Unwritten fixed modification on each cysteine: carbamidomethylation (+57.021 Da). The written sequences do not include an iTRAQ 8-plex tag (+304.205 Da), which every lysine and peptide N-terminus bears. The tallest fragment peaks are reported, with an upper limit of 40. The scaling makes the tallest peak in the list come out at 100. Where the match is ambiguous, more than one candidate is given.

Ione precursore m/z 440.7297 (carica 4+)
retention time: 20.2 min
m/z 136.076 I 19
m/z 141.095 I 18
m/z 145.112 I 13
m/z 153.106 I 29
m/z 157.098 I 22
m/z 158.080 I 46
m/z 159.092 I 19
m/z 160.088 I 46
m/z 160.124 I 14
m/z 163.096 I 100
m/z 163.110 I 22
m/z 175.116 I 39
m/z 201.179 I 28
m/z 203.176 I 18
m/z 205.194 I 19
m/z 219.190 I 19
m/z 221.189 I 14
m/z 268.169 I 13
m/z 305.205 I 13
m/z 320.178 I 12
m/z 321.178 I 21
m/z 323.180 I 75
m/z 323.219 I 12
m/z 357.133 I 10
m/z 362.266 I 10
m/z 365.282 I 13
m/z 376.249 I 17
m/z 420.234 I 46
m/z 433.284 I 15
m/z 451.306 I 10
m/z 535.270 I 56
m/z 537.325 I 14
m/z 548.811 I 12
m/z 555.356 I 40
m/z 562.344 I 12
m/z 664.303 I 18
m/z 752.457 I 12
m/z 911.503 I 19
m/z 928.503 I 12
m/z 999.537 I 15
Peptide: DDEPACGRPLGIR (99%)
PTMs: only the fixed ones
Theoretical neutral mass: 1758.8990 Da
Cleavages seen: 7 of 12
Protein: Adipocyte plasma membrane-associated protein (APMAP, A0ABI7VY13)
Location: 215-227
Protein's organism: Felis catus
Neutral mass: 1758.890 Da
Residues whose order the peaks leave open: C6-R8, P9-I12
Identified fragments: 175.12: y1, 420.23: b1, 535.27: b2, 555.36: y5, 664.30: b3, 928.50: y8, 999.54: y9

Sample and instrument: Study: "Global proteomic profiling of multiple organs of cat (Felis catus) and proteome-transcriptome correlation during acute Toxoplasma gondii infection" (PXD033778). Source organism: Felis catus. Sample details: time: 7 days post-infection. Proteolysis was carried out with trypsin. The mass spectrometer used for acquisition was TripleTOF 5600.